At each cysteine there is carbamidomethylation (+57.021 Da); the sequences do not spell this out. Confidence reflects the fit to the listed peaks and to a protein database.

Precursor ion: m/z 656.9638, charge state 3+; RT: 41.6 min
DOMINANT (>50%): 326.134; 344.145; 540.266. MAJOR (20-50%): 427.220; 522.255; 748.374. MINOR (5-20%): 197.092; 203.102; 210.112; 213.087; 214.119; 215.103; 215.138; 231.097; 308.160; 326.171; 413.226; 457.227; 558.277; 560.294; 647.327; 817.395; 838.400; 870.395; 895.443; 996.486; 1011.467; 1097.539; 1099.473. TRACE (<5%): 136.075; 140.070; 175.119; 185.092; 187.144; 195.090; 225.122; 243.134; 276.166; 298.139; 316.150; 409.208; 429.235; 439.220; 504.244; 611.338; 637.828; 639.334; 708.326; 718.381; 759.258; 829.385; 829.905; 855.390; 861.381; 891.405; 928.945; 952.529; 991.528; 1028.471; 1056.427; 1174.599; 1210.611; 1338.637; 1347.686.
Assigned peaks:
  175.12 y(1)
  203.10 a(2)
  213.09 b(2)-H2O
  231.10 b(2)
  276.17 y(2)
  413.23 y(3)
  439.22 y(7)-H2O^2+
  540.27 y(9)-H2O^2+
  560.29 y(4)
  647.33 y(5)
  748.37 y(6)
  759.26 b(6)
  861.38 y(14)-NH3^2+
  895.44 y(7)
  996.49 y(8)
  1056.43 b(9)-H2O
  1097.54 y(9)
  1347.69 y(11)
Best hit: TEM(+15.99)EDHLTTFTSFHTR [firm]
Modified residues: oxidation on M3; Molecular formula: C84H125N23O30S; Theoretical neutral mass: 1967.8683 Da; Error: +0.6 ppm; Cleavages seen: 12 of 15; Protein: Peptide hydrolase (SMACR_01126, A0A8S8ZU21); Residues: 115-130; Organism: Sordaria macrospora; Neutral mass: 1967.870 Da; Order not fixed by the main ion series: T1-E2, M3-D5
Further peaks fit a co-eluting peptide: ISDLETHAAWQTNINTR, 3+, precursor 657.33. Ions: b(3) 316.15, b(4) 429.24, b(5) 558.28, y(6) 718.38, y(10) 1174.60

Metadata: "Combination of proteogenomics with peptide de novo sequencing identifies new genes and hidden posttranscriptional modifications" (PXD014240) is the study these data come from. Organism: Sordaria macrospora. Sample details: strain: R19027 (wild type); genotype: wild type; genome: PRJNA391581; material: mycelium; time: 7 days; medium: BMM liquid medium; method: trypsin digestion, pH 8. Enzymatic digestion was performed using trypsin.